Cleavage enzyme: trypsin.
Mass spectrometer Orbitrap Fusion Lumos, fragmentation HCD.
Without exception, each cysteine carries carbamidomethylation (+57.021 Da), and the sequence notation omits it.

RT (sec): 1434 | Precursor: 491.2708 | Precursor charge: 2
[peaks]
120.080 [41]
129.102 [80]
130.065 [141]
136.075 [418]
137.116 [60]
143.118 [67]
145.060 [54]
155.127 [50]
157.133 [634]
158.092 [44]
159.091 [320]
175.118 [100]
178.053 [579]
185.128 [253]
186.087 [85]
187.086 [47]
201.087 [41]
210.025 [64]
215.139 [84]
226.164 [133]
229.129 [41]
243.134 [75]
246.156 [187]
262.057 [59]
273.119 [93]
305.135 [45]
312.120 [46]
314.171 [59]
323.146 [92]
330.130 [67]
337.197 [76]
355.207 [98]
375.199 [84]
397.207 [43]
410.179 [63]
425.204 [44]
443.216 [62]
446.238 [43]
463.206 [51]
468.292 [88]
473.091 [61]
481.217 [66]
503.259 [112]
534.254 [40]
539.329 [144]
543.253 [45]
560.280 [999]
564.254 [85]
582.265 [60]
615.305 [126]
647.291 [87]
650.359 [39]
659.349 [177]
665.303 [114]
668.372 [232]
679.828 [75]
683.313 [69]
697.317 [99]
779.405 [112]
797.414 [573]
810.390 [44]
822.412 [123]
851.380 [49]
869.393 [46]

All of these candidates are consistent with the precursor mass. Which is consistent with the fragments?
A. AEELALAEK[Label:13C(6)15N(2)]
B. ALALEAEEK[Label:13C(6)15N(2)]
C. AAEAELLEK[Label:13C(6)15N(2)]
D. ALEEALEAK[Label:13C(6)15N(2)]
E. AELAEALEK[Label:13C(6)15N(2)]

D - ALEEALEAK[Label:13C(6)15N(2)].

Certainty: near certain
Fragment matches:
155.127,y1
226.164,y2
355.207,y3
468.292,y4
539.329,y5
668.372,y6
797.414,y7
185.128,b2
314.171,b3
443.216,b4
137.116,y1-H2O
337.197,y3-H2O
650.359,y6-H2O
779.405,y7-H2O
425.204,b4-H2O
157.133,a2
312.120,EEA-H2O internal
330.130,EEA internal